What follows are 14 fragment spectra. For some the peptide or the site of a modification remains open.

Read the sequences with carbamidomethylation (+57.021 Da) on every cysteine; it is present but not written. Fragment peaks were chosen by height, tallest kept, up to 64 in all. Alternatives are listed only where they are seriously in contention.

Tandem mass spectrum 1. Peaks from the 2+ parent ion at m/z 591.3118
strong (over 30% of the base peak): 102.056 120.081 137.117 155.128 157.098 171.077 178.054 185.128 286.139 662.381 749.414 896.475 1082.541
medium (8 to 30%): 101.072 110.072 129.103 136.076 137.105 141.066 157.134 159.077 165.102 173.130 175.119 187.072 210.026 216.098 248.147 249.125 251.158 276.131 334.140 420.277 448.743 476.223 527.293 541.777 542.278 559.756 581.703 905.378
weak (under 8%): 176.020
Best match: VGEFSGANK[Label:13C(6)15N(2)]EK[Label:13C(6)15N(2)]
Estimated confidence: 0.99
Calculated monoisotopic mass: 1180.6059 Da; Bond coverage: 7 of 10; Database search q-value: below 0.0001
Peak identities: imm. E 102.056, imm. F 120.081, a2 129.103, y1-H2O 137.117, y1 155.128, b2 157.098, internal GE-CO 159.077, internal GE 187.072, internal SGA 216.098, internal NK[Label:13C(6)15N(2)] 251.158, b3 286.139, internal GEF 334.140, y3 420.277, y8++ 448.743, y10++ 541.777, y6 662.381, y7 749.414, y8 896.475, y10 1082.541

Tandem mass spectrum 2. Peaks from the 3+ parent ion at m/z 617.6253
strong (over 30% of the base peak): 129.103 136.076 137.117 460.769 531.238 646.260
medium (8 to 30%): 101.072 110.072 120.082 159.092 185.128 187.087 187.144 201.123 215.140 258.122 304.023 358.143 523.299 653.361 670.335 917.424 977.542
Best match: K[Label:13C(6)15N(2)]GTDIM[Oxidation]YTGTLDCWR[Label:13C(6)15N(4)]
Estimated confidence: 0.90
Calculated monoisotopic mass: 1849.8458 Da; Bond coverage: 5 of 14; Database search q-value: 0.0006
Peak identities: imm. Y 136.076, imm. W 159.092, y1 185.128, internal TL-CO 187.144, internal TL 215.140, b5 523.299, y3 531.238, b6 670.335, y7 917.424

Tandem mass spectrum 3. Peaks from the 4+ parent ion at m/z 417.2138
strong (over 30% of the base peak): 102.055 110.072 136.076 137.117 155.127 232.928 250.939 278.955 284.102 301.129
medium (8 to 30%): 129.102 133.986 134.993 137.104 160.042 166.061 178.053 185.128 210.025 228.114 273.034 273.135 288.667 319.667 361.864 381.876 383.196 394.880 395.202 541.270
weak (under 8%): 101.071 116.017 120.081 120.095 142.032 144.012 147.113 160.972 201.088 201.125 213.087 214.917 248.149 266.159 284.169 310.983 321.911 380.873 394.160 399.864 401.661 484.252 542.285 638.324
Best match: YHPDK[Label:13C(6)15N(2)]NK[Label:13C(6)15N(2)]EPGAEEK[Label:13C(6)15N(2)]
Estimated confidence: 0.90
Calculated monoisotopic mass: 1664.8220 Da; Bond coverage: 6 of 13; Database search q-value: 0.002
Peak identities: imm. E 102.055, imm. H 110.072, imm. Y 136.076, y1-H2O 137.117, y1 155.127, y2-H2O 266.159, a2 273.135, y2 284.169, b2 301.129, y6++ 319.667, y3-H2O 395.202, y4 484.252, y5 541.270, y6 638.324

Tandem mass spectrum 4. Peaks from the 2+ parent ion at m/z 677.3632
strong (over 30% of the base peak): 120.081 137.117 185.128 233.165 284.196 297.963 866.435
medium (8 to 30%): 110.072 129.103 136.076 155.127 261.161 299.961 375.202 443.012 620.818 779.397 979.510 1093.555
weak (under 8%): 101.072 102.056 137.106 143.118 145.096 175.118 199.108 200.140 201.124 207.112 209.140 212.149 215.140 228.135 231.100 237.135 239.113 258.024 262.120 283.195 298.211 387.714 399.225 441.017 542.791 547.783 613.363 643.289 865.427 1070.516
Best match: LFNLSK[Label:13C(6)15N(2)]EDDVR[Label:13C(6)15N(4)]
Estimated confidence: 0.99
Calculated monoisotopic mass: 1352.7055 Da; Bond coverage: 9 of 10; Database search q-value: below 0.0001
Peak identities: imm. E 102.056, imm. F 120.081, y1 185.128, internal NL-CO 200.140, internal LS 201.124, internal NL 228.135, a2 233.165, b2 261.161, internal FN 262.120, y2 284.196, b3 375.202, y3 399.225, y10++ 620.818, y5 643.289, y6 779.397, y7 866.435, y8 979.510, b9 1070.516, y9 1093.555

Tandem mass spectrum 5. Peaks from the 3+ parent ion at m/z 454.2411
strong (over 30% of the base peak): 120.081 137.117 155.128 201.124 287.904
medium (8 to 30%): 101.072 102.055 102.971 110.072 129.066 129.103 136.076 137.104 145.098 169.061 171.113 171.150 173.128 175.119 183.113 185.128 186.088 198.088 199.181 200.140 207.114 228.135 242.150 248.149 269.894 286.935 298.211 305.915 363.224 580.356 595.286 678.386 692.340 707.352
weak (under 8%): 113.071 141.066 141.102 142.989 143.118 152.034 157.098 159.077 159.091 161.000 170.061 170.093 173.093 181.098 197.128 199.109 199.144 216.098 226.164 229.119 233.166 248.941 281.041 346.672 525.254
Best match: GQNLLQTQDHAK[Label:13C(6)15N(2)]
Estimated confidence: 0.55
Peak identities: imm. Q 101.072, imm. H 110.072, y1-H2O 137.117, y1 155.128, b2-NH3 169.061, b2 186.088, y2 226.164, y3 363.224, b11-NH3++ 595.286, y6 707.352

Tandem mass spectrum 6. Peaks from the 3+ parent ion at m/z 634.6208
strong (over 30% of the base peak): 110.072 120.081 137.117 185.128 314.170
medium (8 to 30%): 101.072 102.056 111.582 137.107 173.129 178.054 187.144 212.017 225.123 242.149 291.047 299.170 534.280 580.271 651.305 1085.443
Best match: K[Label:13C(6)15N(2)]FEEFQTDM[Oxidation]AAHEER[Label:13C(6)15N(4)]
Estimated confidence: 0.90
Calculated monoisotopic mass: 1900.8380 Da; Bond coverage: 5 of 14; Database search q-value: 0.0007
Peak identities: imm. Q 101.072, imm. E 102.056, imm. H 110.072, imm. F 120.081, y1 185.128, y2 314.170, y4 580.271, y5 651.305, y9 1085.443

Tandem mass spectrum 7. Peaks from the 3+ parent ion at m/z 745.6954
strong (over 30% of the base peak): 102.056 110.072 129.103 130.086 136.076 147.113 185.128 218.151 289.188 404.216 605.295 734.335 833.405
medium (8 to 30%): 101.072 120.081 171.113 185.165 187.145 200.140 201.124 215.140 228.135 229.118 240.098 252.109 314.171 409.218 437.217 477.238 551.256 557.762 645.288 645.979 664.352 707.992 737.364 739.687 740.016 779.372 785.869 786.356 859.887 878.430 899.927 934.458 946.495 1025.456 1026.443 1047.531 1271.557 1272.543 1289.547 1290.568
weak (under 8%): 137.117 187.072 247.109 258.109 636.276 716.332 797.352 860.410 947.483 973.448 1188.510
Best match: LGEHNIDVLEGNEQFINAAK plus an aluminium ion in place of three protons (+23.958 Da), site not determined
Estimated confidence: 0.40
Peak identities: imm. Q 101.072, imm. E 102.056, imm. H 110.072, imm. F 120.081, y1-H2O 129.103, y1-NH3 130.086, y1 147.113, b2 171.113, y2-H2O 200.140, y2-NH3 201.124, y2 218.151, y3 289.188, a4 409.218, b4 437.217, b5 551.256, y17+++ 645.979, b6 664.352, parent-H2O+++ 739.687, parent-NH3+++ 740.016, b7 779.372, y14++ 786.356, b8 878.430, y16++ 899.927

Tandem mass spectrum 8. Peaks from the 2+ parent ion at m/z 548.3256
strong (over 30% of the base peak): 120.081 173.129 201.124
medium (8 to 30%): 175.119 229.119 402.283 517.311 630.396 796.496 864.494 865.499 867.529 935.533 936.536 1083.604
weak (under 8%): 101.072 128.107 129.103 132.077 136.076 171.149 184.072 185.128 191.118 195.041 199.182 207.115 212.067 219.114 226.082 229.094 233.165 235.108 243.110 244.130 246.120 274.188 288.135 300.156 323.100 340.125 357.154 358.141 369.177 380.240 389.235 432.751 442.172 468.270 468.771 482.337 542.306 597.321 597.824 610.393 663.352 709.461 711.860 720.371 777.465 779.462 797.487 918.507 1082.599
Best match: DLASVQALLR[Label:13C(6)15N(4)]
Estimated confidence: 0.90
Calculated monoisotopic mass: 1094.6323 Da; Bond coverage: 6 of 9; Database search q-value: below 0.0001
Peak identities: imm. Q 101.072, y1 185.128, a2 201.124, b2 229.119, b3 300.156, b4-H2O 369.177, y4 482.337, y5 610.393, y6 709.461, y7-NH3 779.462, y7 796.496, y8 867.529

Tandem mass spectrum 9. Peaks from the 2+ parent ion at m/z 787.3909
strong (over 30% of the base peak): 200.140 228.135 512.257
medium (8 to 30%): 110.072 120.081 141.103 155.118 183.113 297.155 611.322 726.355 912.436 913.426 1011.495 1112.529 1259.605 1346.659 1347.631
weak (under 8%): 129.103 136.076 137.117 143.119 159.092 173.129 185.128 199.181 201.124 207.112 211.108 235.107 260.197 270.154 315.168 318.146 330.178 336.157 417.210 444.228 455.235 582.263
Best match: NISFTVWDVGGQDK[Label:13C(6)15N(2)]
Estimated confidence: 0.99
Calculated monoisotopic mass: 1572.7664 Da; Bond coverage: 10 of 13; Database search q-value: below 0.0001
Peak identities: imm. F 120.081, y1-H2O 137.117, imm. W 159.092, internal IS-CO 173.129, internal IS-H2O 183.113, a2 200.140, internal IS 201.124, internal SF-CO 207.112, b2-NH3 211.108, b2 228.135, internal SF 235.107, y2 270.154, b3-H2O 297.155, b3 315.168, internal SFT-H2O 318.146, internal SFT 336.157, b4-H2O 444.228, y4 455.235, y5 512.257, y6 611.322, y7 726.355, y8 912.436, y9 1011.495, y10 1112.529, y11 1259.605, y12 1346.659

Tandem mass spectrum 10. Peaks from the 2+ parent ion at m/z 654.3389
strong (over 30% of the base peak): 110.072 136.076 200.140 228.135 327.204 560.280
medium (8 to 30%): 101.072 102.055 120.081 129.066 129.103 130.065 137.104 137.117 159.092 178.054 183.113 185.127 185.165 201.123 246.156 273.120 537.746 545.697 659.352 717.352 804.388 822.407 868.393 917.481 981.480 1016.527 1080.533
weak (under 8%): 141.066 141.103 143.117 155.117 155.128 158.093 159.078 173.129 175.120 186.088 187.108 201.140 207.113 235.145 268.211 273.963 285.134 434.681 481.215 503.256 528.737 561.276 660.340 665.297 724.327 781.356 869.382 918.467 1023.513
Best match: NIVLSGGSTM[Oxidation]FR[Label:13C(6)15N(4)]
Estimated confidence: 0.99
Calculated monoisotopic mass: 1306.6579 Da; Bond coverage: 6 of 11; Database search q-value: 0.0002
Peak identities: imm. F 120.081, y1 185.127, a2 200.140, b2 228.135, b3 327.204, y6-CH4SO 660.340, y7-CH4SO 717.352, y6 724.327, y7 781.356, y8-CH4SO 804.388, y8 868.393, y9 981.480, y10 1080.533

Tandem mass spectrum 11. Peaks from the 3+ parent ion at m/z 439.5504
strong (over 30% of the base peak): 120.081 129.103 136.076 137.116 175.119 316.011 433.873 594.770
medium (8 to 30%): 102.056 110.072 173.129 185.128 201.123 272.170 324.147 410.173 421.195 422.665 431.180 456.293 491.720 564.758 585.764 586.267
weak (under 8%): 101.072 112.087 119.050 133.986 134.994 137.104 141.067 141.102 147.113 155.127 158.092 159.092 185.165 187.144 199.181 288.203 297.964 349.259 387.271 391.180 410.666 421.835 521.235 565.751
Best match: KFAEAFEAIPR + a calcium ion in place of two protons (+37.947 Da) (site open)
Estimated confidence: 0.90
Peak identities: imm. E 102.056, imm. R-NH3 112.087, imm. F 120.081, y1-NH3 158.092, y1 175.119, y2 272.170, y8+++ 324.147, y7++ 421.195, b7-NH3++ 422.665, b7++ 431.180, parent-NH3+++ 433.873, y4 456.293, y9++ 521.235, y10-H2O++ 585.764, y10-NH3++ 586.267, y10++ 594.770

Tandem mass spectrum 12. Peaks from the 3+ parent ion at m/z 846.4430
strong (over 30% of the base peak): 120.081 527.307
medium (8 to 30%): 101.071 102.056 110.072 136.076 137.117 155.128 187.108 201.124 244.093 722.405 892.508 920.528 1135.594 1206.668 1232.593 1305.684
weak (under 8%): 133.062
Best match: DVDR[Label:13C(6)15N(4)]IIGLDQVAGM[Oxidation]SETALPGAFK[Label:13C(6)15N(2)]
Estimated confidence: 0.90
Calculated monoisotopic mass: 2536.2962 Da; Bond coverage: 6 of 23; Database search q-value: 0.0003
Peak identities: imm. Q 101.071, imm. E 102.056, imm. F 120.081, y1-H2O 137.117, y1 155.128, a2 187.108, internal DQ 244.093, y5 527.307, b6 722.405, b8 892.508, b10 1135.594, y12 1232.593, b12 1305.684

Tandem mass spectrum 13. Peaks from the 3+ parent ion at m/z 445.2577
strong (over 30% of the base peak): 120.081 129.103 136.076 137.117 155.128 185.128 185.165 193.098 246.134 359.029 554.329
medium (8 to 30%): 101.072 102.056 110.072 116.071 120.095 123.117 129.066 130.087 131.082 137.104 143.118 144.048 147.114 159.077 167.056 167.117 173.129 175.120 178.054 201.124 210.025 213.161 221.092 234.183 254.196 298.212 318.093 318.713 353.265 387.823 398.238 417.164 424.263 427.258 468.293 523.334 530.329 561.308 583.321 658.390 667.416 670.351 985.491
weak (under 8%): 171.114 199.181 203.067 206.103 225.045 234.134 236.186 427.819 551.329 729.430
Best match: IVK[Label:13C(6)15N(2)]DSLSDDVVK[Label:13C(6)15N(2)]
Estimated confidence: 0.99
Calculated monoisotopic mass: 1332.7471 Da; Bond coverage: 9 of 11; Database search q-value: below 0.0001
Peak identities: y1-H2O 137.117, y1 155.128, a2 185.165, b2 213.161, y2-H2O 236.186, y2 254.196, y3 353.265, y4 468.293, a5 523.334, b5 551.329, y10++ 561.308, y5 583.321, y6 670.351, y9 985.491

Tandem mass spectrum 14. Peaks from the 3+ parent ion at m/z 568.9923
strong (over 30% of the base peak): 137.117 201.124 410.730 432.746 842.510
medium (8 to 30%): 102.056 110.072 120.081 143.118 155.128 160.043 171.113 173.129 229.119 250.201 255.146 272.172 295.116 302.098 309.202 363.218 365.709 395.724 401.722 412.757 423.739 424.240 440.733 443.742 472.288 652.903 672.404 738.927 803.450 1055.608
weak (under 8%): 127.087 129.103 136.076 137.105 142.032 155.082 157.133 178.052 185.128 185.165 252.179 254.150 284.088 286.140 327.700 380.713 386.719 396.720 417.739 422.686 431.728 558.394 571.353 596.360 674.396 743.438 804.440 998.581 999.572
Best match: VEGDLK[Label:13C(6)15N(2)]GPEVDIK[Label:13C(6)15N(2)]GPK[Label:13C(6)15N(2)]
Estimated confidence: 0.50
Competing matches: VEGDLK[Label:13C(6)15N(2)]GPEVDLK[Label:13C(6)15N(2)]GPK[Label:13C(6)15N(2)], 0.50
Leucine and isoleucine cannot be told apart here.
Peak identities for the leading candidate: imm. E 102.056, y1-H2O 137.117, y1 155.128, a2 201.124, b2 229.119, y2 252.179, internal EGD-H2O 284.088, b3 286.140, internal EGD 302.098, y3 309.202, y5 558.394, y11++ 596.360, y12++ 652.903, y14++ 738.927, y15++ 803.450, b8 804.440, y9 998.581, y10 1055.608

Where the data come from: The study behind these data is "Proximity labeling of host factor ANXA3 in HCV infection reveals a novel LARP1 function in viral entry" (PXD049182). The study looks for host proteins near annexin A3 (ANXA3) in hepatitis C virus-infected hepatoma cells, using BioID2 proximity labeling with SILAC quantification. ANXA3-BioID2 or BioID2-only cells, HCV-infected or uninfected, were biotin-labeled. Sample details: organism: Homo sapiens; hepatitis C virus; strain: Huh7.5; material: cell lysate streptavidin pull-down; extract: biotinylated proteins, streptavidin enrichment, in-gel trypsin digest. Proteins were subjected to digestion with trypsin. Data were collected with HCD fragmentation on Q Exactive.